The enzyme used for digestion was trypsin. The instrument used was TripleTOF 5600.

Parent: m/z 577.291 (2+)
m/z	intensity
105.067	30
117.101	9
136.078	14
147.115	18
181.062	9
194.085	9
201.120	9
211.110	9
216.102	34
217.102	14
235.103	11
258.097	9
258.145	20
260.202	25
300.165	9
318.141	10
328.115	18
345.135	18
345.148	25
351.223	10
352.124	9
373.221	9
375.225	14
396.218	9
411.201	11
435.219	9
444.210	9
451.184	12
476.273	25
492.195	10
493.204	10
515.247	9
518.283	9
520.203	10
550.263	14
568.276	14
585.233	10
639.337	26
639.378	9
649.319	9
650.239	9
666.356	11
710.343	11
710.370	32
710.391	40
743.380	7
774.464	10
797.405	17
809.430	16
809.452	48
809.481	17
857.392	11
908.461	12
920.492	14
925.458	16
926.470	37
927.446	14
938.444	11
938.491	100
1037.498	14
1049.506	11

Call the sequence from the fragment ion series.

Precursor record: m/z 577.291 | charge 2+ | neutral mass 1152.567 Da.

y ladder, read from the C-terminal end, beginning with water plus a proton (19.018):
y1 147.115: +128.097 = K
y2 260.202: +113.087 = L/I
y3 375.225: +115.023 = D
y4 476.273: +101.048 = T
y5 639.337: +163.064 = Y
y6 710.370: +71.033 = A
y7 809.430: +99.060 = V
y8 938.491: +129.061 = E
From the last y ion up to MH+: 215.08 = possibly N + T, or Q + S

In the b series, reading runs from the N-terminus and begins at a proton (1.007):
b2 216.102: +215.095 = possibly N + T, or Q + S
b3 345.135: +129.033 = E
b4 444.210: +99.075 = V
b5 515.247: +71.037 = A

Reading, N- to C-terminus: {215.095}EVAYTDLK (unresolved stretches are given as masses). Leu and Ile weigh the same, so both are written L.

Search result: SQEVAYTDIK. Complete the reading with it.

Gap 215.095 -> SQ (215.091)
Peptide mass: 1152.566 Da (calculated).

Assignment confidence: 0.99
Labelled peaks: y1+ +K = 147.12, y2+ +I = 260.20, y3+ +D = 375.23, y4+ +T = 476.27, y5+ +Y = 639.34, y6+ +A = 710.37, y7+ +V = 809.43, y8+ +E = 938.49, b2+ +SQ = 216.10, b3+ +E = 345.14, b4+ +V = 444.21, b5+ +A = 515.25, y7-H2O++ = 396.22, y9-NH3+ = 1049.51, b3-NH3+ = 328.12, precursor-H2O++ = 568.28, int. AYTD = 451.18, immonium Y = 136.08